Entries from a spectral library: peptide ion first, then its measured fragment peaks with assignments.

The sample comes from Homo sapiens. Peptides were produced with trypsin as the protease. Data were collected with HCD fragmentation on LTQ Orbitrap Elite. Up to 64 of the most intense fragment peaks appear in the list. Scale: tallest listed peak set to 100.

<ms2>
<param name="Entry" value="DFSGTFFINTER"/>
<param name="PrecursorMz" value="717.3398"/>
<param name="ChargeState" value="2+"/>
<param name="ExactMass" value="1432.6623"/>
<Mz>120.081 129.102 130.065 133.043 136.075 175.086 175.118 200.102 207.112 215.139 217.098 221.130 228.096 235.108 245.128 246.107 263.103 267.148 274.119 288.132 291.134 295.143 302.113 332.123 343.123 347.169 350.134 375.165 385.150 388.181 389.143 403.163 405.209 462.199 485.195 490.189 502.224 504.229 504.317 519.180 519.254 586.762 615.316 632.335 633.330 637.267 682.646 699.826 762.374 779.402 801.441 802.448 917.478 926.472 1027.517 1066.528 1067.517 1084.538 1153.557 1171.568 1363.953</Mz>
<int>37 5 4 7 6 5 15 3 4 7 4 3 4 100 3 4 24 2 4 3 4 4 3 7 3 4 7 7 5 3 8 3 5 2 3 7 4 3 7 2 24 3 3 38 8 4 3 3 3 55 5 8 4 50 16 6 5 29 10 41 3</int>
<assignment>"imm(F)" "" "" "" "" "" "y1" "" "" "" "" "" "int. SGT-H2O" "a2" "" "int. SGT" "b2" "int. FF-CO" "" "" "" "int. FF" "" "b3-H2O" "" "" "b3" "" "" "y3-NH3" "b4-H2O" "" "y3" "" "" "b5-H2O" "y4-NH3" "" "" "" "y4" "" "y5-NH3" "y5" "" "b6-H2O" "" "" "y6-NH3" "y6" "" "" "" "y7" "y8" "y9-H2O" "y9-NH3" "y9" "y10-H2O" "y10" ""</assignment>
</ms2>
Posterior probability: 0.99